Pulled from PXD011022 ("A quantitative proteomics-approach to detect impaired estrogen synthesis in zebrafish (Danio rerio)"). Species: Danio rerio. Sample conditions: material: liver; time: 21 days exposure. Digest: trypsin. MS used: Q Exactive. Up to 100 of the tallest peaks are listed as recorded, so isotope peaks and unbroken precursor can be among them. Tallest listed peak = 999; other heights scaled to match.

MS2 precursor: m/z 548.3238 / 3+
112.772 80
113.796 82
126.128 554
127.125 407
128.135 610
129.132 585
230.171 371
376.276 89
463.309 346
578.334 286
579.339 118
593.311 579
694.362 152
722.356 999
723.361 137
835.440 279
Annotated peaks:
376.276 → y1
463.309 → y2
593.311 → b3
722.356 → b4
694.362 → a4
230.171 → cleaved tag
126.128 → reporter ion
127.125 → reporter ion
128.135 → reporter ion
129.132 → reporter ion
723.361 → b4 13C
Shortlist:
* (tmt)-SFEETK(tmt)SK(tmt) (very high, 99%)
Mods: a TMT 6/10/11-plex tag on the N-terminus, a TMT 6/10/11-plex tag on K6 and a TMT 6/10/11-plex tag on K8 | Chemical formula: C65[13C]12H126N13[15N]3O22 | Share of listed intensity explained: 85% | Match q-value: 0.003 | Protein: Cytochrome P450 2Y3 (cyp2y3, Q4VBR9) | Residues: 156-163 | Species: Danio rerio | Measured neutral mass: 1641.950 Da